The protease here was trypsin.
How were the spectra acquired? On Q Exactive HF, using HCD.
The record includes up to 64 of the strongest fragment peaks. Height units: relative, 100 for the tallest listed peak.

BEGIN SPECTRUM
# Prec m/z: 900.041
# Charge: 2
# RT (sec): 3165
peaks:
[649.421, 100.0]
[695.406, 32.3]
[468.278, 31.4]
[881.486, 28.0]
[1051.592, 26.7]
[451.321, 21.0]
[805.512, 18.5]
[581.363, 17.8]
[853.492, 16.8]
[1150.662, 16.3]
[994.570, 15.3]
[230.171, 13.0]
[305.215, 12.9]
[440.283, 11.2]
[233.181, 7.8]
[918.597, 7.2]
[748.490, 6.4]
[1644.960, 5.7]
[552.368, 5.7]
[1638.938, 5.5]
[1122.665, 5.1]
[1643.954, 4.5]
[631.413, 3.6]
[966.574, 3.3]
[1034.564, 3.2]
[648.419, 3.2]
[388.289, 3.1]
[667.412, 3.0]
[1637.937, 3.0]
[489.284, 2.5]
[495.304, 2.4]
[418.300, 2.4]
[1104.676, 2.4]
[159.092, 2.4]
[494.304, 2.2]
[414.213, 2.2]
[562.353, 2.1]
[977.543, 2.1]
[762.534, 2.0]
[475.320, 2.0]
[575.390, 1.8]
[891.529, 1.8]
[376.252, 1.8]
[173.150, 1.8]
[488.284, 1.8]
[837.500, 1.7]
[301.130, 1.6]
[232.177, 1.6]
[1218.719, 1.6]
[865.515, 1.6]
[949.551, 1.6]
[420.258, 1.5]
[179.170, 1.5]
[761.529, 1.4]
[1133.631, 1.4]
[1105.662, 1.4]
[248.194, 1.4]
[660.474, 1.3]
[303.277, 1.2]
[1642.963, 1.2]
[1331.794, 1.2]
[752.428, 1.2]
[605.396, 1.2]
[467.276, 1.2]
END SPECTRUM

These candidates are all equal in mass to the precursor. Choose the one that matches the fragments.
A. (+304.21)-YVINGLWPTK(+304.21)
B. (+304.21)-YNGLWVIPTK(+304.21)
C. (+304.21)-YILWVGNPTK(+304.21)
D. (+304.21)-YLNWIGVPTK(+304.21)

Choice D ((+304.21)-YLNWIGVPTK(+304.21)). How many b and y ions match? 6 for A, 7 for B, 8 for C and 16 for D.

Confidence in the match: very strong, 99%
Fragment matches: y1 +K(+304.21) = 451.321; y2 +T = 552.368; y3 +P = 649.421; y4 +V = 748.490; y5 +G = 805.512; y6 +I = 918.597; y7 +W = 1104.676; y8 +N = 1218.719; y9 +L = 1331.794; b1 +(+304.21)-Y = 468.278; b2 +L = 581.363; b3 +N = 695.406; b4 +W = 881.486; b5 +I = 994.570; b6 +G = 1051.592; b7 +V = 1150.662; y3-18 = 631.413; b5-17 = 977.543; b6-17 = 1034.564; b7-17 = 1133.631; a1 = 440.283; a3 = 667.412; a4 = 853.492; a5 = 966.574; a7 = 1122.665; prec-17^2 = 891.529; internal-NW = 301.130; internal-LNW = 414.213; imm(W) = 159.092; whole tag = 305.215